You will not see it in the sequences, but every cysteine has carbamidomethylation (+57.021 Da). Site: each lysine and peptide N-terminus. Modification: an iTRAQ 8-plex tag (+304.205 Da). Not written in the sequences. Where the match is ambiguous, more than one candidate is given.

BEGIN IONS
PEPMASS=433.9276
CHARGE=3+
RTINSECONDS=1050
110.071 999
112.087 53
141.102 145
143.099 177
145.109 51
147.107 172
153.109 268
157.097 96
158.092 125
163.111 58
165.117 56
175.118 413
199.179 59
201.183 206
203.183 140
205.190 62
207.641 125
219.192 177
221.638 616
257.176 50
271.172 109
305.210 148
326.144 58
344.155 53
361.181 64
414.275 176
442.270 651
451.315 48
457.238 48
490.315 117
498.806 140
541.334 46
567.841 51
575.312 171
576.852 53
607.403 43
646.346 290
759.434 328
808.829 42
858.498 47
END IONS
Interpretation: HVLATLGER
ID confidence: secure
Modified residues: only the fixed ones
Elemental formula: C50[13C]7H98N17[15N]O16
Calculated mass: 1298.7613 Da
Error: -0.3 ppm
Matched intensity: 67%
Backbone bonds with an ion: 7 of 8
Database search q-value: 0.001
Precursor neutral mass: 1298.761 Da
Residues whose order the peaks leave open: T5-L6
Marked peaks: 110.071 immonium H; 442.270 b1; 221.638 b1++; 175.118 y1; 759.434 y7; 646.346 y6; 414.275 a1; 575.312 y5; 305.210 cleaved tag; 498.806 b7++; 158.092 y1-NH3; 271.172 b2++; 361.181 y3; 112.087 immonium R-NH3; 344.155 y3-NH3; 457.238 y4-NH3; 858.498 y8; 541.334 b2

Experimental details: Proteins were proteolysed with trypsin. Spectra were acquired on Q Exactive.